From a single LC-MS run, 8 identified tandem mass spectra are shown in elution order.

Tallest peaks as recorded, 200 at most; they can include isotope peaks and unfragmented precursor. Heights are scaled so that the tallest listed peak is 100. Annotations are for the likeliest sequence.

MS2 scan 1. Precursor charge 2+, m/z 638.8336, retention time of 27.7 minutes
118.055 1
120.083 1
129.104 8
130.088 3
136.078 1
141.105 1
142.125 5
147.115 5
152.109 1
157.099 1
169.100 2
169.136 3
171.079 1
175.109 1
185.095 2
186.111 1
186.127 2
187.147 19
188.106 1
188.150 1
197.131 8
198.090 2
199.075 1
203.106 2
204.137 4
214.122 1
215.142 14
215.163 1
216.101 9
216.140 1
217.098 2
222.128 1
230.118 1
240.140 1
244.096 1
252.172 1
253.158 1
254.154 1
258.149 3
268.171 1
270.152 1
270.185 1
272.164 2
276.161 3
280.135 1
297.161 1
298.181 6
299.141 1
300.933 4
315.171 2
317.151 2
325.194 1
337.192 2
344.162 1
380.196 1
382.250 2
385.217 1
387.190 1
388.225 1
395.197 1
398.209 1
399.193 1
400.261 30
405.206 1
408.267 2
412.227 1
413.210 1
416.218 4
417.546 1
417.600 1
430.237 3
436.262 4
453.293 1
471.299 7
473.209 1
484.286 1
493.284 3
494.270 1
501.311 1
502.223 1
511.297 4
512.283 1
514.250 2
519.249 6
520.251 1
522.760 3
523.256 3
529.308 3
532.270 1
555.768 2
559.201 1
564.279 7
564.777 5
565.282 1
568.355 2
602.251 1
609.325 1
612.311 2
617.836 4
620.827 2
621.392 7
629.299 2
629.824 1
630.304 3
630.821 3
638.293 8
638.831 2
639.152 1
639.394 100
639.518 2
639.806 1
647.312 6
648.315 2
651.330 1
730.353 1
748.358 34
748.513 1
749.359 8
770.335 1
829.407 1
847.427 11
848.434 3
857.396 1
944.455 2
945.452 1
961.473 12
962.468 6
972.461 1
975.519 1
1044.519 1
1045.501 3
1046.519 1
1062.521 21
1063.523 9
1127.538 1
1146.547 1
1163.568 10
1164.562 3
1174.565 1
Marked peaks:
147.115: y1 +K
276.161: y2 +E
405.206: y3 +E
519.249: y4 +N
647.312: y5 +Q
748.358: y6 +T
847.427: y7 +V
961.473: y8 +N
1062.521: y9 +T
1163.568: y10 +T
215.142: b2 +IT
430.237: b4 +TN
529.308: b5 +V
129.104: y1-H2O
130.088: y1-NH3
258.149: y2-H2O
387.190: y3-H2O
502.223: y4-NH3
629.299: y5-H2O
730.353: y6-H2O
944.455: y8-NH3
1044.519: y9-H2O
1045.501: y9-NH3
522.760: y9-H2O^2
1146.547: y10-NH3
197.131: b2-H2O
298.181: b3-H2O
412.227: b4-H2O
413.210: b4-NH3
511.297: b5-H2O
512.283: b5-NH3
187.147: a2
501.311: a5
629.824: p-H2O^2
638.831: p^2
175.109: int TT-CO
185.095: int TT-H2O
186.127: int NV-CO
188.106: int TN-CO
198.090: int TN-H2O
203.106: int TT
214.122: int NV
216.101: int TN
230.118: int TQ
244.096: int NE
297.161: int TNV-H2O
299.141: int TTN-H2O
315.171: int TNV
317.151: int TTN
344.162: int TQN
416.218: int TTNV
473.209: int TQNE
188.150: a2+i
520.251: y4+i
648.315: y5+i
749.359: y6+i
848.434: y7+i
945.452: y8-NH3+i
962.468: y8+i
1063.523: y9+i
1164.562: y10+i
Peptide call: ITTNVTQNEEK
Confidence in the match: confident, 99%

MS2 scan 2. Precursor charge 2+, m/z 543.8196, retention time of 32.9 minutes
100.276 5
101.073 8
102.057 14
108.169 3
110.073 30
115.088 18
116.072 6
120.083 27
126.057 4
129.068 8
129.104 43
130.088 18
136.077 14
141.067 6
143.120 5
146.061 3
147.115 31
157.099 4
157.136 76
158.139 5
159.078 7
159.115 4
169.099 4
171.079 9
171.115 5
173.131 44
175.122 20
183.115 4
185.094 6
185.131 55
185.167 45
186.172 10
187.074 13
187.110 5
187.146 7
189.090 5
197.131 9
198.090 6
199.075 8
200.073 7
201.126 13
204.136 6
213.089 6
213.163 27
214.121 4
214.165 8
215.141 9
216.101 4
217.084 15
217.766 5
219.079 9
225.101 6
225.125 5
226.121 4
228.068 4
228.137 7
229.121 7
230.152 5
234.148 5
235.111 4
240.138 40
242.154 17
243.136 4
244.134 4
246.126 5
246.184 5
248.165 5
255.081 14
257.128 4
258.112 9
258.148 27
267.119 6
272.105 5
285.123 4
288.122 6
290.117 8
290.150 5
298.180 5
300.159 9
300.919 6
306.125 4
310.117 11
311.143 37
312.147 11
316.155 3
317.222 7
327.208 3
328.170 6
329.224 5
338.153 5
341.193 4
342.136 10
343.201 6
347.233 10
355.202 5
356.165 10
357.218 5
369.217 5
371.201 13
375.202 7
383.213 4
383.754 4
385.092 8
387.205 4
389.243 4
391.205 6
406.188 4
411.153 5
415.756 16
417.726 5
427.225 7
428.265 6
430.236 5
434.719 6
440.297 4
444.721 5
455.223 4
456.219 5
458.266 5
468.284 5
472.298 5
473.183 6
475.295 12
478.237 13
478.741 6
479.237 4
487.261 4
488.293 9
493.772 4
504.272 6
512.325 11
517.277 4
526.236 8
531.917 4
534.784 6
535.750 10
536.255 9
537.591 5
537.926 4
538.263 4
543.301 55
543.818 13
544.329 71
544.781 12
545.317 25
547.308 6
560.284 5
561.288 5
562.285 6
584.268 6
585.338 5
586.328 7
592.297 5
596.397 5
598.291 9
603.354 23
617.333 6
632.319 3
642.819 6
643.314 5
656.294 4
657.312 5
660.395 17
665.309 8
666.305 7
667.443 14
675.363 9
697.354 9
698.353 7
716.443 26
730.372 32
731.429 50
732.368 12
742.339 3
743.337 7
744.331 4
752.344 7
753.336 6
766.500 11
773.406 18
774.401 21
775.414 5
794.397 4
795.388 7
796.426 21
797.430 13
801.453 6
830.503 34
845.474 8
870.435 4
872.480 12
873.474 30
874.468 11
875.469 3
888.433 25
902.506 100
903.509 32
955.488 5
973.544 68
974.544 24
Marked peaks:
147.115: y1 +K
246.184: y2 +V
347.233: y3 +T
475.295: y4 +Q
603.354: y5 +Q
716.443: y6 +I
902.506: y8 +GE
973.544: y9 +A
185.131: b2 +IA
242.154: b3 +G
371.201: b4 +E
129.104: y1-H2O
130.088: y1-NH3
329.224: y3-H2O
458.266: y4-NH3
585.338: y5-H2O
586.328: y5-NH3
157.136: a2
343.201: a4
543.818: p^2
258.112: int AGE
300.159: int GEI
101.073: immonium Q
102.057: immonium E
158.139: a2+i
903.509: y8+i
974.544: y9+i
Peptide call: IAGEIQQTVK
Confidence in the match: confident, 99%

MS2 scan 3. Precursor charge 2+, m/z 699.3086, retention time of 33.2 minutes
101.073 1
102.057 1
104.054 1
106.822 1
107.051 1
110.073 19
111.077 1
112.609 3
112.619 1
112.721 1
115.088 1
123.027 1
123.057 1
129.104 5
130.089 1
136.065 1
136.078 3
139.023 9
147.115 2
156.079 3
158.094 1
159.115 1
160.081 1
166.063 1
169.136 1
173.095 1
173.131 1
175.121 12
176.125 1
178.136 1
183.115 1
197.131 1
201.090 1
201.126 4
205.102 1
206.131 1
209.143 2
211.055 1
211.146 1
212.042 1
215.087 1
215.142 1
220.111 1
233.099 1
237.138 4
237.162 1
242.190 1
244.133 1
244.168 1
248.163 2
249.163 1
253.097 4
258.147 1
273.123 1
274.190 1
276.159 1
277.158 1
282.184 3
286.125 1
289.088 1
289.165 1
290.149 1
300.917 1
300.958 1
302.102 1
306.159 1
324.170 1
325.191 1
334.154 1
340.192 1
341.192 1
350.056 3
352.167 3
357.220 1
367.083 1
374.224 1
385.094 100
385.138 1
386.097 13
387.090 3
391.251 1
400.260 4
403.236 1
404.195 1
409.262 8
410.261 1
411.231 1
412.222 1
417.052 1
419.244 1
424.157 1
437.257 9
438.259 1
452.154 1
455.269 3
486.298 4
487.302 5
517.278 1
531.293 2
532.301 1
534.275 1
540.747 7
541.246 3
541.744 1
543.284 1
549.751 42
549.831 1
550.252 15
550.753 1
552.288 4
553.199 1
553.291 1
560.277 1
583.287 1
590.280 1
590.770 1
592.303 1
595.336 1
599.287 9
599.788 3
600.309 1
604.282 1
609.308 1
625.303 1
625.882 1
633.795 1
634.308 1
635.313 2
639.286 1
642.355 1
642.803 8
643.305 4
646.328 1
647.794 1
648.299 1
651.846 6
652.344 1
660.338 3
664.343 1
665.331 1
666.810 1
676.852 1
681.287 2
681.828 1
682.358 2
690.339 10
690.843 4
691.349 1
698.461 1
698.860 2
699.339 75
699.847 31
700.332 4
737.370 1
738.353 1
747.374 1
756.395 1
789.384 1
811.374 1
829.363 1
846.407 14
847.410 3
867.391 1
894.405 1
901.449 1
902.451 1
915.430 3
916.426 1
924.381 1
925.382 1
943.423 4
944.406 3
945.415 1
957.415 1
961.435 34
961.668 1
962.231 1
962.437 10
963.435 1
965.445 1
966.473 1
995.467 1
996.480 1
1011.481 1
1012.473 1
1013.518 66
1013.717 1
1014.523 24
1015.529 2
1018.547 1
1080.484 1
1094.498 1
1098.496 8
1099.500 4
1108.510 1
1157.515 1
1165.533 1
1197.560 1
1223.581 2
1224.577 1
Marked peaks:
175.121: y1 +R
289.165: y2 +N
404.195: y3 +D
517.278: y4 +L
646.328: y5 +E
747.374: y6 +T
894.405: y7 +M(+15.99)
965.445: y8 +A
1094.498: y9 +E
1165.533: y10 +A
633.795: y11^2 +T
233.099: b2 +MT
158.094: y1-NH3
901.449: y8-CH4SO
215.087: b2-H2O
286.125: b3-H2O
205.102: a2
102.057: immonium E
104.054: immonium M
176.125: y1+i
902.451: y8-CH4SO+i
Peptide call: MTAEAM(+15.99)TELDNR
Confidence in the match: probable, 90%

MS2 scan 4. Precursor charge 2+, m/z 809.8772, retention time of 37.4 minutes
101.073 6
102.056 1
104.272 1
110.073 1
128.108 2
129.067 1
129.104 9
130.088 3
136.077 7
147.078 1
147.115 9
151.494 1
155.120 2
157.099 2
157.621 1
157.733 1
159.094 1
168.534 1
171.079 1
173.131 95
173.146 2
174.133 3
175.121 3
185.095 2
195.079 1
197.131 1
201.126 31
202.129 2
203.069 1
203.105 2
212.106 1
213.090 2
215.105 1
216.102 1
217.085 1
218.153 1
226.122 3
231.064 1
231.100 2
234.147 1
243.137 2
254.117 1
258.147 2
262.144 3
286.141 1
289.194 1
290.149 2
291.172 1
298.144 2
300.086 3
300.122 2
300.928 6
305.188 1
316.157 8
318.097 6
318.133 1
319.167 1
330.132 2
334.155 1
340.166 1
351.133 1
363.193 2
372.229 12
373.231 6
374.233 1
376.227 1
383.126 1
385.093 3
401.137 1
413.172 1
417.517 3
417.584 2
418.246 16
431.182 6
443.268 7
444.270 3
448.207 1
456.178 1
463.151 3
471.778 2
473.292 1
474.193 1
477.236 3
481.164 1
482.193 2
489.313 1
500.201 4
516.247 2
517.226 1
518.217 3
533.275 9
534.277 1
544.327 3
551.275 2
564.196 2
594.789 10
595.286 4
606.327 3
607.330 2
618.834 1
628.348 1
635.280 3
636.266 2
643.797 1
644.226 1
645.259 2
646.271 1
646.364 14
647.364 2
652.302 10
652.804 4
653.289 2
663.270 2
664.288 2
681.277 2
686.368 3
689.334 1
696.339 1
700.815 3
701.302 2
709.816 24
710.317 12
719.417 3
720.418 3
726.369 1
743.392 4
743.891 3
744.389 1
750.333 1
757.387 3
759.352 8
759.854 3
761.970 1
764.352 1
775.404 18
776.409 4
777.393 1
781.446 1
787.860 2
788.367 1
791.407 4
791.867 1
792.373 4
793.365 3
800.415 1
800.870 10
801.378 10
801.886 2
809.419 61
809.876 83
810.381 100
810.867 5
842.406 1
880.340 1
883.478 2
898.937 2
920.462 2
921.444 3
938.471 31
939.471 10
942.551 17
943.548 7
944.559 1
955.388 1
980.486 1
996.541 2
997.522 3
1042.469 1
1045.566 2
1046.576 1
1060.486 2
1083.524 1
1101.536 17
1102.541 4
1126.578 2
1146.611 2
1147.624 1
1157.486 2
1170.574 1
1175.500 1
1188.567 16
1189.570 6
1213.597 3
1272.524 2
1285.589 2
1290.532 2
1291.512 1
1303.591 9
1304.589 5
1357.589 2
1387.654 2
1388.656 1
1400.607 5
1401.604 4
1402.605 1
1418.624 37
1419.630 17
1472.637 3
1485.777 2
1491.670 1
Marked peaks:
147.115: y1 +K
262.144: y2 +D
418.246: y3 +R
533.275: y4 +D
646.364: y5 +L
775.404: y6 +E
938.471: y7 +Y
1101.536: y8 +Y
551.275: y8^2
1188.567: y9 +S
594.789: y9^2
1303.591: y10 +D
652.302: y10^2
1418.624: y11 +D
709.816: y11^2
759.352: y12^2 +V
201.126: b2 +TV
316.157: b3 +D
431.182: b4 +D
518.217: b5 +S
681.277: b6 +Y
1472.637: b12
129.104: y1-H2O
130.088: y1-NH3
516.247: y4-NH3
628.348: y5-H2O
757.387: y6-H2O
920.462: y7-H2O
921.444: y7-NH3
1083.524: y8-H2O
1285.589: y10-H2O
1400.607: y11-H2O
700.815: y11-H2O^2
701.302: y11-NH3^2
298.144: b3-H2O
413.172: b4-H2O
500.201: b5-H2O
663.270: b6-H2O
955.388: b8-H2O
173.131: a2
653.289: a6
800.870: p-H2O^2
809.876: p^2
203.069: int DS
215.105: int VD
231.064: int DD
243.137: int EL
300.086: int DDS-H2O
318.097: int DDS
330.132: int VDD
481.164: int DDSY
102.056: immonium E
136.077: immonium Y
174.133: a2+i
202.129: b2+i
534.277: y4+i
595.286: y9^2+i
647.364: y5+i
652.804: y10^2+i
710.317: y11^2+i
759.854: y12^2+i
776.409: y6+i
801.378: p-H2O^2+i
801.886: p-H2O^2+2i
810.381: p^2+i
939.471: y7+i
1102.541: y8+i
1189.570: y9+i
1304.589: y10+i
1401.604: y11-H2O+i
1402.605: y11-H2O+2i
1419.630: y11+i
Peptide call: TVDDSYYELDRDK
Confidence in the match: confident, 99%

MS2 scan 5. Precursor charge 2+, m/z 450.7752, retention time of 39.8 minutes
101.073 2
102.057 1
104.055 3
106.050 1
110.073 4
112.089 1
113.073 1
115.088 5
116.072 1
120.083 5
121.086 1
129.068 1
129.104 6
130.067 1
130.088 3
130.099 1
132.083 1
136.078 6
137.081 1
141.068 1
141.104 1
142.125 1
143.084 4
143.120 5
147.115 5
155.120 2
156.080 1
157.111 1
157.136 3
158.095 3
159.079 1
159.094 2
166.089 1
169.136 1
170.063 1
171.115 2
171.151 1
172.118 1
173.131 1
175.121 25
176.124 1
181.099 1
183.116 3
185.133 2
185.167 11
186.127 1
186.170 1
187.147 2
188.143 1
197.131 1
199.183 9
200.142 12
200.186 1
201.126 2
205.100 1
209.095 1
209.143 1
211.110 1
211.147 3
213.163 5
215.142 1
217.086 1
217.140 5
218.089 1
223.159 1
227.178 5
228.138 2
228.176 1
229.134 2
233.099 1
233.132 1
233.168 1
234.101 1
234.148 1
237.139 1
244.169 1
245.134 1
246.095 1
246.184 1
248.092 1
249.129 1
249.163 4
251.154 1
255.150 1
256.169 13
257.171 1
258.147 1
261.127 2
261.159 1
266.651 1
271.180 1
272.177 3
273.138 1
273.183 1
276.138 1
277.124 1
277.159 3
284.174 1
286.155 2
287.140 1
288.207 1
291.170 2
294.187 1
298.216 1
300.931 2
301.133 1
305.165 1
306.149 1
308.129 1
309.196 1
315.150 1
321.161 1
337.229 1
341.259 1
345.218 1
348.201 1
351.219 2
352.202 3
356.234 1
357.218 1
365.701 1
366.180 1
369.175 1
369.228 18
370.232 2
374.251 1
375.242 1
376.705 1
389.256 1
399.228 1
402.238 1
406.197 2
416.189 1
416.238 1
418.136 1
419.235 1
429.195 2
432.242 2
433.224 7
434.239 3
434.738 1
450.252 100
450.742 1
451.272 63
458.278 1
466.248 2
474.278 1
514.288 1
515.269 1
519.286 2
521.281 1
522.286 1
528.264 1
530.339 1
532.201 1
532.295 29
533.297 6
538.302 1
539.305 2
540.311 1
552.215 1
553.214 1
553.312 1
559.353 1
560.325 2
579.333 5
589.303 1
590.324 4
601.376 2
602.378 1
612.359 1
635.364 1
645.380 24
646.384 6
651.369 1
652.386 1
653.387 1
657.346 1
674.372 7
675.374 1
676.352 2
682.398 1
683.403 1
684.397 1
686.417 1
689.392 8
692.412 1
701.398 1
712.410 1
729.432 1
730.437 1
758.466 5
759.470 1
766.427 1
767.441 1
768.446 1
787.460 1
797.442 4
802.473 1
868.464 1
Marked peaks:
175.121: y1 +R
272.177: y2 +P
369.228: y3 +P
532.295: y4 +Y
266.651: y4^2
645.380: y5 +L
758.466: y6 +I
143.084: b2 +AA
256.169: b3 +I
157.111: y1-H2O
158.095: y1-NH3
255.150: y2-NH3
351.219: y3-H2O
352.202: y3-NH3
514.288: y4-H2O
515.269: y4-NH3
115.088: a2
228.176: a3
298.216: int AIL
112.089: immonium R-NH3
136.078: immonium Y
137.081: immonium Y+i
176.124: y1+i
257.171: b3+i
273.183: y2+i
370.232: y3+i
533.297: y4+i
646.384: y5+i
759.470: y6+i
Peptide call: AAILYPPR
Confidence in the match: probable, 95%
Another precursor seems to contribute: VLVAIDGSK (2+), giving y1 147.115, b2 213.163, y2 234.148, y3 291.170, y4 406.197, y5 519.286, y6 590.324, y7 689.392, y8 802.473

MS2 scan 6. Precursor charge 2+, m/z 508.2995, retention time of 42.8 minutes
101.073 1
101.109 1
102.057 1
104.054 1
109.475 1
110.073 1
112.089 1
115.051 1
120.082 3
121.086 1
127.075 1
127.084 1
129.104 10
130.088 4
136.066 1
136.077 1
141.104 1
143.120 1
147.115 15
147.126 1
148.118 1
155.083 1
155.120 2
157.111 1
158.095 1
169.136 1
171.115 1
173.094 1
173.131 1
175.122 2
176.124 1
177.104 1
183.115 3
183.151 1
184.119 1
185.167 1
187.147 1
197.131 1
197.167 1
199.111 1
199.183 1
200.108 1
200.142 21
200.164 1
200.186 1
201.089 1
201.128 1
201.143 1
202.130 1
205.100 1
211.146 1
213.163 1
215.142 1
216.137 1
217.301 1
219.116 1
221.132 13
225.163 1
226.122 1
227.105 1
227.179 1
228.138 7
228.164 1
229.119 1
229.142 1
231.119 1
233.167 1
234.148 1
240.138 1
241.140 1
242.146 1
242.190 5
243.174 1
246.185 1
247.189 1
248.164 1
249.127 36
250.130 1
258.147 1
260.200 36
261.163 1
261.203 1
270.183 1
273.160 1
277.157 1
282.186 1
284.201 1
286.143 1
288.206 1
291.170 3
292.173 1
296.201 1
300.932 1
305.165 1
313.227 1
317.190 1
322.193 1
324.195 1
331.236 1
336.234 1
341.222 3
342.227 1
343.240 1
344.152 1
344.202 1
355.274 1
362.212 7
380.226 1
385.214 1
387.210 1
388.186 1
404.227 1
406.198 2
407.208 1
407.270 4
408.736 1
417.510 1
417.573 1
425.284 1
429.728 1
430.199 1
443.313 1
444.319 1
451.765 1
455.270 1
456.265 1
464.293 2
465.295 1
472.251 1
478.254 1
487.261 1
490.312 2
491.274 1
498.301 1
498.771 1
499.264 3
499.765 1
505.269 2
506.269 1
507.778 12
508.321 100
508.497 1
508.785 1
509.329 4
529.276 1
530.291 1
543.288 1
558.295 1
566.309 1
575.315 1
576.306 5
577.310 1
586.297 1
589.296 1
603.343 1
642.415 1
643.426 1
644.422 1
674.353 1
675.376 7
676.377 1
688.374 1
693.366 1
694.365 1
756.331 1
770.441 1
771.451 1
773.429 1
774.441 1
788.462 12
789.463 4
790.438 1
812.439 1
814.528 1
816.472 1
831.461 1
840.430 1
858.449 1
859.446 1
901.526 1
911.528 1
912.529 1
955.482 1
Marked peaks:
147.115: y1 +K
234.148: y2 +S
291.170: y3 +G
406.198: y4 +D
505.269: y5 +V
576.306: y6 +A
675.376: y7 +V
788.462: y8 +L
228.138: b2 +NI
341.222: b3 +L
129.104: y1-H2O
130.088: y1-NH3
216.137: y2-H2O
273.160: y3-H2O
388.186: y4-H2O
487.261: y5-H2O
558.295: y6-H2O
324.195: b3-NH3
200.142: a2
313.227: a3
270.183: int VAV
284.201: int LVA
286.143: int AVD
385.214: int VAVD
101.109: immonium K
148.118: y1+i
229.142: b2+i
292.173: y3+i
342.227: b3+i
506.269: y5+i
577.310: y6+i
676.377: y7+i
789.463: y8+i
Peptide call: NILVAVDGSK
Confidence in the match: confident, 99%

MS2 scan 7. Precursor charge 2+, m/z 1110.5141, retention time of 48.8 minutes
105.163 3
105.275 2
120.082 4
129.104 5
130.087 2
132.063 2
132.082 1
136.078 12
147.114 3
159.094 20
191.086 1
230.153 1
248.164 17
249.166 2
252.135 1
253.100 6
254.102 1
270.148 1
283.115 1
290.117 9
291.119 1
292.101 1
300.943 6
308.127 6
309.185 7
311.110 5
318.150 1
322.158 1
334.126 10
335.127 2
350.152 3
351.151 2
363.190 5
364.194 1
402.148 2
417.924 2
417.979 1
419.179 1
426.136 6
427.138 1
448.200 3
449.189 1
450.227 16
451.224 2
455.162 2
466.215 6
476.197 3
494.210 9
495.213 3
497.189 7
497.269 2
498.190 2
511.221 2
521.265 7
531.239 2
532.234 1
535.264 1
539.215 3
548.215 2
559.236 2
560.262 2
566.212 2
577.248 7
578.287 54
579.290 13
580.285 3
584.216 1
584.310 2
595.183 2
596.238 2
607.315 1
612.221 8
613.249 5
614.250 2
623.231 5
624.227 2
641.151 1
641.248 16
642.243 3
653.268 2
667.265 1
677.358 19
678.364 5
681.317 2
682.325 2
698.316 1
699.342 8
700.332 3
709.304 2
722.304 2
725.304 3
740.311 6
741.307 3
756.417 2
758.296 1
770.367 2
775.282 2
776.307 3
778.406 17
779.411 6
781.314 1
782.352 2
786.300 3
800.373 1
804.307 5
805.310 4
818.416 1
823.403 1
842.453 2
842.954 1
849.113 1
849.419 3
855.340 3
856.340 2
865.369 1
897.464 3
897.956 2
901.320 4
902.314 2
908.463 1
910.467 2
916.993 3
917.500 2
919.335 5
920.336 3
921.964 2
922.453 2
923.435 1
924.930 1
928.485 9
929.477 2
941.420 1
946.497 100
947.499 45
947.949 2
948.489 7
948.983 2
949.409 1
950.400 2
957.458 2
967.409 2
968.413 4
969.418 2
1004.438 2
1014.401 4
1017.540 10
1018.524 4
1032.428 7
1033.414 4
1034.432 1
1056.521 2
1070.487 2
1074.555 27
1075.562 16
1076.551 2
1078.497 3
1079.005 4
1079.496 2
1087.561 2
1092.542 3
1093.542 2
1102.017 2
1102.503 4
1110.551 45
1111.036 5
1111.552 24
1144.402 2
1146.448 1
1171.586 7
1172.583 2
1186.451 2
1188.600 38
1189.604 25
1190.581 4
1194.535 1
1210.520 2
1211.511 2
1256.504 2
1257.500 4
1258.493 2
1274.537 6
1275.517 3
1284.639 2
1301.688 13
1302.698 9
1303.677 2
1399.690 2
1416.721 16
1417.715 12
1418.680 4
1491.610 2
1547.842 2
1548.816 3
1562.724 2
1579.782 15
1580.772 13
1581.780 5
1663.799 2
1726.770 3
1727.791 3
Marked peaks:
147.114: y1 +K
248.164: y2 +T
363.190: y3 +D
450.227: y4 +S
521.265: y5 +A
578.287: y6 +G
677.358: y7 +V
778.406: y8 +T
946.497: y10 +PA
1017.540: y11 +A
1074.555: y12 +G
1188.600: y13 +N
1301.688: y14 +I
1416.721: y15 +D
1579.782: y16 +Y
308.127: b3 +GSY
494.210: b4 +W
641.248: b5 +M(+15.99)
804.307: b6 +Y
919.335: b7 +D
1032.428: b8 +I
1274.537: b11 +NGA
129.104: y1-H2O
130.087: y1-NH3
230.153: y2-H2O
928.485: y10-H2O
929.477: y10-NH3
1171.586: y13-NH3
1399.690: y15-NH3
947.949: y18-H2O^2
290.117: b3-H2O
476.197: b4-H2O
577.248: b5-CH4SO
623.231: b5-H2O
740.311: b6-CH4SO
786.300: b6-H2O
855.340: b7-CH4SO
901.320: b7-H2O
1014.401: b8-H2O
1186.451: b10-NH3
1256.504: b11-H2O
1257.500: b11-NH3
466.215: a4
613.249: a5
1004.438: a8
1102.017: p-NH3^2
270.148: int PAT
283.115: int M(+15.99)Y-CO
311.110: int M(+15.99)Y
322.158: int YW-CO
334.126: int WM(+15.99)
350.152: int YW
426.136: int M(+15.99)YD
497.189: int YWM(+15.99)
612.221: int WM(+15.99)YD
136.078: immonium Y
159.094: immonium W
249.166: y2+i
291.119: b3-H2O+i
335.127: int WM(+15.99)+i
364.194: y3+i
427.138: int M(+15.99)YD+i
495.213: b4+i
498.190: int YWM(+15.99)+i
579.290: y6+i
614.250: a5+i
678.364: y7+i
779.411: y8+i
805.310: b6+i
856.340: b7-CH4SO+i
920.336: b7+i
947.499: y10+i
1075.562: y12+i
1172.583: y13-NH3+i
1189.604: y13+i
1258.493: b11-NH3+i
1302.698: y14+i
1417.715: y15+i
1580.772: y16+i
1581.780: y16+2i
Peptide call: GSYWM(+15.99)YDINGAPATVGASDTK
Confidence in the match: confident, 99%

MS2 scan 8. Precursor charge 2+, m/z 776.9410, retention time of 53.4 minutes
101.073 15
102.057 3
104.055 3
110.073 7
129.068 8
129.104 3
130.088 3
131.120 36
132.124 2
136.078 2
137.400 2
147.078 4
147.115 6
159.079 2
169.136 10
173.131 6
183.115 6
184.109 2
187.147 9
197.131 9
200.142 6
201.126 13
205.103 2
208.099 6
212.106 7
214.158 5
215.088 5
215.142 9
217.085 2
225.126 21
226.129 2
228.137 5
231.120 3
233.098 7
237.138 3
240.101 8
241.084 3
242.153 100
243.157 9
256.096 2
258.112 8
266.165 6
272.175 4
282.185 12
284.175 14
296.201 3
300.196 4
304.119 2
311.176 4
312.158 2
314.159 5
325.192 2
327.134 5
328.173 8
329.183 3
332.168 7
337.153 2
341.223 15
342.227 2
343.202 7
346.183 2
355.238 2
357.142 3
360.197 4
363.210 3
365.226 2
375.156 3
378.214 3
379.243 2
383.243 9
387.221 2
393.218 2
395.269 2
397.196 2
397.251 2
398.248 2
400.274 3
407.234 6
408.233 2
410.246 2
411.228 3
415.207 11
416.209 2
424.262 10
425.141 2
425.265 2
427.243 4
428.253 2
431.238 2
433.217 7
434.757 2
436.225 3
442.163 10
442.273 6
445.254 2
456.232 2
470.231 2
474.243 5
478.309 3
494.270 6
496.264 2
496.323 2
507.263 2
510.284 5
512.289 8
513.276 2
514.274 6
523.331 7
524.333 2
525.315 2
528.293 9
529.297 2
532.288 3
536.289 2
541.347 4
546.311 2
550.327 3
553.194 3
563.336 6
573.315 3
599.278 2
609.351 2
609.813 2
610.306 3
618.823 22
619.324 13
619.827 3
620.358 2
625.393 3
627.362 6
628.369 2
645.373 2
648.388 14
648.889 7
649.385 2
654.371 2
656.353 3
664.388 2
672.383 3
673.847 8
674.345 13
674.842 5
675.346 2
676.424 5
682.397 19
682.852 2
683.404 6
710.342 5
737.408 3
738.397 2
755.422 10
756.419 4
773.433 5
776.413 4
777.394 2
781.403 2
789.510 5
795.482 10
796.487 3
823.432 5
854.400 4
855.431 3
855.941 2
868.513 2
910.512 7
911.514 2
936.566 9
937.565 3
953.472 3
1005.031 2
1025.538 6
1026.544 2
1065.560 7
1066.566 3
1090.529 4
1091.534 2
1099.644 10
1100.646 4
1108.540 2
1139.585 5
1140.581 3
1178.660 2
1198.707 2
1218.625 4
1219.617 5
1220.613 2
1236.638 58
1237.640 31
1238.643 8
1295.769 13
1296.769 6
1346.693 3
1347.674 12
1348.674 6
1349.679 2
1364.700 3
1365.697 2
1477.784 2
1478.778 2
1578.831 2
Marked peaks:
272.175: y2 +PR
400.274: y3 +K
563.336: y4 +Y
676.424: y5 +L
789.510: y6 +L
1099.644: y8 +YF
550.327: y8^2
1198.707: y9 +V
1295.769: y10 +P
648.388: y10^2
258.112: b2 +EQ
383.243: y3-NH3
546.311: y4-NH3
240.101: b2-H2O
241.084: b2-NH3
337.153: b3-H2O
436.225: b4-H2O
102.057: a1
101.073: immonium Q
136.078: immonium Y
648.889: y10^2+i
649.385: y10^2+2i
1100.646: y8+i
1296.769: y10+i
Peptide call: EQPVYFLLYKPR
Confidence in the match: probable, 90%

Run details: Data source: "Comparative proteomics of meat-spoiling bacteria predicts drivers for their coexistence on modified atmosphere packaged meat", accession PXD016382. Conditions of this sample: material: bacterial cells; medium: meat simulation medium; time: exponential growth phase. Proteins were cut into peptides with trypsin. Acquisition: HCD on Q Exactive HF-X.